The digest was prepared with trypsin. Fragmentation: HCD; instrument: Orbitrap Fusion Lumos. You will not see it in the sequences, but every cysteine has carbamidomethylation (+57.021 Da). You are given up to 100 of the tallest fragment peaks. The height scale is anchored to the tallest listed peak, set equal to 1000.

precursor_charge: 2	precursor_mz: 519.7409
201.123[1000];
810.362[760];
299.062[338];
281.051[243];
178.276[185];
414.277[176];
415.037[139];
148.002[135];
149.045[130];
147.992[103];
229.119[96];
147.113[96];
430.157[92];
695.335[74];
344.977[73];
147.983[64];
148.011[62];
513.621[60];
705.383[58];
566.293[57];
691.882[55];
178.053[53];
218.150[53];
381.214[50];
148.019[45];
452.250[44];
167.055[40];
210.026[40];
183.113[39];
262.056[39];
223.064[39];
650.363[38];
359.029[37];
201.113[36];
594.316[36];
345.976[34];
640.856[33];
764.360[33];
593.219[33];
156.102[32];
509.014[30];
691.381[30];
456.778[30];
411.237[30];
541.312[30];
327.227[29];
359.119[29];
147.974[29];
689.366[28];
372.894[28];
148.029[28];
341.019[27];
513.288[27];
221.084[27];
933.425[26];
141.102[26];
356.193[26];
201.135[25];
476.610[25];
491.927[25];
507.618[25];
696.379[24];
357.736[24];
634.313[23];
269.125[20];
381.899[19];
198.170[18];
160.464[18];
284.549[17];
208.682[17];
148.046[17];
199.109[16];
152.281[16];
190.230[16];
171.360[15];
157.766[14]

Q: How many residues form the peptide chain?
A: Peptide length = 9 residues.

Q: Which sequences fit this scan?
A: DIDENAYAK
Estimated confidence: firm, 99%
Close rivals: n/a

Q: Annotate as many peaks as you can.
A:
y1: 147.113
a2: 201.123
y2: 218.150
b2: 229.119
internal DEN: 359.119
y3: 381.214
internal DENA: 430.157
y4: 452.250
y5: 566.293
y6: 695.335
y7: 810.362

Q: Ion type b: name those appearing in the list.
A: b2.

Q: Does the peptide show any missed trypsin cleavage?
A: No missed sites.

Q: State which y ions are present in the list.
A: y1, y2, y3, y4, y5, y6 and y7.